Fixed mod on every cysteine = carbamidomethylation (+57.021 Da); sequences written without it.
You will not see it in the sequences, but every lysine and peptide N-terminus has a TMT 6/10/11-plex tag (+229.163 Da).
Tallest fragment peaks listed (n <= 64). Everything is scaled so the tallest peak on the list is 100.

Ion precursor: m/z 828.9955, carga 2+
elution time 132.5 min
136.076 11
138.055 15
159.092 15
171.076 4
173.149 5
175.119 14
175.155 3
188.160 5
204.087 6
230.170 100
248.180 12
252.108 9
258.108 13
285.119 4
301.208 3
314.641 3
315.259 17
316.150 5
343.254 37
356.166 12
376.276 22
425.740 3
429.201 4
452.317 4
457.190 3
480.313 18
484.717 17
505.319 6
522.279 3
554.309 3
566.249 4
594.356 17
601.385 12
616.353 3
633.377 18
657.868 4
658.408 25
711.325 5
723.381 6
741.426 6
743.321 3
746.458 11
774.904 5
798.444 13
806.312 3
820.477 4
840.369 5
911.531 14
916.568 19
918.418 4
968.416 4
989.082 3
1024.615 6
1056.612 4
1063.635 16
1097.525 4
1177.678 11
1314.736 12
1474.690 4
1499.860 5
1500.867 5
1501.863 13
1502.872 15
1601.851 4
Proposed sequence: IHNFGLIQEK [high, 99%]
Calculated monoisotopic mass: 1655.9765 Da | Precursor error: -0.0 ppm | Matched intensity: 54% | Backbone bonds with an ion: 9 of 9 | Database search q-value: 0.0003
Peaks accounted for:
mz,ion
230.17,whole tag
315.26,a1
343.25,b1
376.28,y1
452.32,a2
480.31,b2
505.32,y2
594.36,b3
616.35,y3-NH3
633.38,y3
657.87,y9++
741.43,b4
746.46,y4
798.44,b5
820.48,prec-NH3++
911.53,b6
916.57,y6
1024.62,b7
1063.64,y7
1177.68,y8
1314.74,y9

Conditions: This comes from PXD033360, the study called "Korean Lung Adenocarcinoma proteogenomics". The origin of the sample is Homo sapiens. The protease here was trypsin. Data were collected with HCD fragmentation on Q Exactive.